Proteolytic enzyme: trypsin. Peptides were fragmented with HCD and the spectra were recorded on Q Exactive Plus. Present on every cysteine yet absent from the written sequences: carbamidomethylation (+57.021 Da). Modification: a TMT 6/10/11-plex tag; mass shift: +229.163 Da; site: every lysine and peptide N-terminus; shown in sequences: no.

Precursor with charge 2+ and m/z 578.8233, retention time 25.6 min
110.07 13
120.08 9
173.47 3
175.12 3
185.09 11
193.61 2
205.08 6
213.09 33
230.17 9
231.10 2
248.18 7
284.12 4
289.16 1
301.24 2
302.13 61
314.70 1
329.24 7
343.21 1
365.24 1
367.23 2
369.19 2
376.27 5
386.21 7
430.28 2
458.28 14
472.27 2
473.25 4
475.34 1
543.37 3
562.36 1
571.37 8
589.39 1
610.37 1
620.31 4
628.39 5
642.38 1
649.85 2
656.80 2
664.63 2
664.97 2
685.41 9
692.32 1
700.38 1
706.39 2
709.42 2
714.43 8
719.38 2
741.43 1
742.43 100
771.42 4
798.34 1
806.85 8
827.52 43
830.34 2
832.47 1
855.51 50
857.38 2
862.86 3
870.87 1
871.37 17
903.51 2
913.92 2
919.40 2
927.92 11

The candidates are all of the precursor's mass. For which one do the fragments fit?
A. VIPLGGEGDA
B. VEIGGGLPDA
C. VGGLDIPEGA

B, which is VEIGGGLPDA.

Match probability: 0.99
Ions assigned: internal PD-CO = 185.09, y2 = 205.08, internal PD = 213.09, tag ion = 230.17, y3-H2O = 284.12, a1 = 301.24, y3 = 302.13, b1 = 329.24, a2 = 430.28, b2 = 458.28, a3 = 543.37, b3 = 571.37, b4-H2O = 610.37, b4 = 628.39, b5 = 685.41, a6 = 714.43, b6 = 742.43, a7 = 827.52, b7 = 855.51